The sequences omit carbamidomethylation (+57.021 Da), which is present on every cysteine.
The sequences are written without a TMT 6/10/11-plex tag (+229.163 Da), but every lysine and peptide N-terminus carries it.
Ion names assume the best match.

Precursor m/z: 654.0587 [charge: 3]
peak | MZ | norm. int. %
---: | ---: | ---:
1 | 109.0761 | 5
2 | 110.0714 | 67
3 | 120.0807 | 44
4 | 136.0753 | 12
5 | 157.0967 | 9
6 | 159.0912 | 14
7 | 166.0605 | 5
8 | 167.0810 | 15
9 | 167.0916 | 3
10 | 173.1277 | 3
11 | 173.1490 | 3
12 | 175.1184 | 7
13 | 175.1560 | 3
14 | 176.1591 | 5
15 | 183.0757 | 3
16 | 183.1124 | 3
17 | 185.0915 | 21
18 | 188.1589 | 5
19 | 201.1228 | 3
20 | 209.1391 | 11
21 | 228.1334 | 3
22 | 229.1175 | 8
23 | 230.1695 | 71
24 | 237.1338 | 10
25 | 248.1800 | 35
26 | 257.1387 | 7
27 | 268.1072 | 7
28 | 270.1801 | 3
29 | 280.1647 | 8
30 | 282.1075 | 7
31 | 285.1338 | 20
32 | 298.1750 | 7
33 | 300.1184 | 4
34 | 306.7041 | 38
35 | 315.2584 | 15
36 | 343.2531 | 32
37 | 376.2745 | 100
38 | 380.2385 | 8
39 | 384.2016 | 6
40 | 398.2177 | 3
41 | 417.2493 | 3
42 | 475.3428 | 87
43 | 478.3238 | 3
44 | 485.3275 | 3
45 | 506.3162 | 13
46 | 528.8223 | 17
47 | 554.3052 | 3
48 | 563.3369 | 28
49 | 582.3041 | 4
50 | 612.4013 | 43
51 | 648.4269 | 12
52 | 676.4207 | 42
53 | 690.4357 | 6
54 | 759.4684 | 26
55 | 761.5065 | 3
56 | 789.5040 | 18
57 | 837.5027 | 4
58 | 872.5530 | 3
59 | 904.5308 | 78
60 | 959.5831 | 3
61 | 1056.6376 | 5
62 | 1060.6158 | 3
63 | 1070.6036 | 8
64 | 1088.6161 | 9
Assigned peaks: y1+ at 376.2745, y2+ at 475.3428, y3+ at 612.4013, y3++ at 306.7041, y4+ at 759.4684, y4++ at 380.2385, y5+ at 872.5530, y6+ at 959.5831, y7+ at 1056.6376, y7++ at 528.8223, b1+ at 343.2531, b2+ at 506.3162, b3+ at 563.3369, b4+ at 676.4207, b5+ at 789.5040, b6+ at 904.5308, b8+ at 1088.6161, b8-H2O+ at 1070.6036, a1+ at 315.2584, a2+ at 478.3238, a4+ at 648.4269, a5+ at 761.5065, a8+ at 1060.6158, int PS-CO at 157.0967, int PS-H2O at 167.0810, int SI-CO at 173.1277, int SI-H2O at 183.1124, int PS at 185.0915, int SI at 201.1228, int HV-CO at 209.1391, int LD at 229.1175, int HV at 237.1338, int FH-CO at 257.1387, int PSI-H2O at 280.1647, int DPS-H2O at 282.1075, int FH at 285.1338, int PSI at 298.1750, int DPS at 300.1184, int FHV at 384.2016, int IFH at 398.2177, int PSIFH at 582.3041, immonium H at 110.0714, immonium F at 120.0807, immonium Y at 136.0753, tag ion at 230.1695
Best hit: LYGLLDPSIFHVK, probability 99%
Modified residues: only the fixed ones
Calculated monoisotopic mass: 1959.1599 Da
Error: -2.9 ppm
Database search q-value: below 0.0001
Source protein: Nucleolar complex protein 4 homolog (Noc4l, Q8BHY2)
Taxon: Mus musculus
Observed mass: 1959.154 Da
Order not shown by the fragments: none

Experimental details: The specimen is from Mus musculus. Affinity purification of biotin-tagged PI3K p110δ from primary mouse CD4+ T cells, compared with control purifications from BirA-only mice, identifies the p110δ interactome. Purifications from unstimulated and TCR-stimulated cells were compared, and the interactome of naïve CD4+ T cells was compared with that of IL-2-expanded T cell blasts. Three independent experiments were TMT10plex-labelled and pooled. Conditions of this sample: material: CD4+ T cell blasts; extract: streptavidin affinity purification; mixed: p110δ-AviTag vs control pull-down, unstimulated vs TCR-stimulated. Proteolytic enzyme: trypsin. The measurements used Q Exactive Plus as the mass spectrometer and HCD for fragmentation.